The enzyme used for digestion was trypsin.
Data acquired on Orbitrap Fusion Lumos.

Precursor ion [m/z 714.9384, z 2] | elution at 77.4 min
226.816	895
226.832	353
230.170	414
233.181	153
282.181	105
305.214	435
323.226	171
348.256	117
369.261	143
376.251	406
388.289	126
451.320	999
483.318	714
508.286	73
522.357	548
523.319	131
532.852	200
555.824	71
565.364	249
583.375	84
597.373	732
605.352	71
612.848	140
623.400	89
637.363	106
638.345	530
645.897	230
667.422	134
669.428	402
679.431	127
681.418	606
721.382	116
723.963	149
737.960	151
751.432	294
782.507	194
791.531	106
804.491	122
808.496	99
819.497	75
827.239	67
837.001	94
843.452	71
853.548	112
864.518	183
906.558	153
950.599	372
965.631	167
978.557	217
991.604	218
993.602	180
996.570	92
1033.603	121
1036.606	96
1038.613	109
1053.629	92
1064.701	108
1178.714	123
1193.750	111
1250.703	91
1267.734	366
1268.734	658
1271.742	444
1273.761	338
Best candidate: [+304.2071]-AFN[+0.9840]LLNK[+304.2071]
Estimated probability: 99%
Calculated monoisotopic mass: 1427.8633 Da
Precursor error: -0.8 ppm
Intensity explained: 26%
Bond coverage: 6 of 6
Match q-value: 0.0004
From protein: Probable cytosol aminopeptidase (pepA, Q6MH10)
Protein positions: 2-8
Organism: Bdellovibrio bacteriovorus
Order not fixed by the main ion series: none
Ion assignments:
  305.21 tag ion
  348.26 a1+
  376.25 b1+
  451.32 y1+
  523.32 b2+
  565.36 y2+
  638.35 b3+
  751.43 b4+
  791.53 y4+
  864.52 b5+
  906.56 y5+
  978.56 b6+
  1036.61 y6-NH3+
  1053.63 y6+